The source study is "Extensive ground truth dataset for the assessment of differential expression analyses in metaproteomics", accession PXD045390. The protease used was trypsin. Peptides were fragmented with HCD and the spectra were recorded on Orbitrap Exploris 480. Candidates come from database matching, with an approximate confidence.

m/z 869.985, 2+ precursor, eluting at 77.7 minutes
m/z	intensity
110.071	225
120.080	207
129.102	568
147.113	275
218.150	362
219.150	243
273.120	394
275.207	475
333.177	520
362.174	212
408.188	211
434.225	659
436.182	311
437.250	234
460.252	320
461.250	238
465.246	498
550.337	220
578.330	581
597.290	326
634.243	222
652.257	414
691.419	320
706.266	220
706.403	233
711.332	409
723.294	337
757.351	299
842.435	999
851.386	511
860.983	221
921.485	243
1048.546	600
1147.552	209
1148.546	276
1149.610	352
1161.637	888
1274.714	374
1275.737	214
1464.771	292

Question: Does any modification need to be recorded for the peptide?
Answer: No, none.

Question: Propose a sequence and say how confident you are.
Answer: VIDHLLTEIDVTDKK - very high

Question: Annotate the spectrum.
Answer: 110.071 -> immonium H | 129.102 -> y1-H2O | 147.113 -> y1 | 275.207 -> y2 | 437.250 -> a4 | 461.250 -> b8++ | 465.246 -> b4 | 550.337 -> a5 | 578.330 -> b5 | 691.419 -> b6 | 706.403 -> y12++ | 860.983 -> p-H2O++ | 1048.546 -> y9 | 1149.610 -> b10 | 1161.637 -> y10 | 1274.714 -> y11 | 1464.771 -> b13

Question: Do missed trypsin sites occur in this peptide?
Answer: No cut occurred after K14, so the count is 1.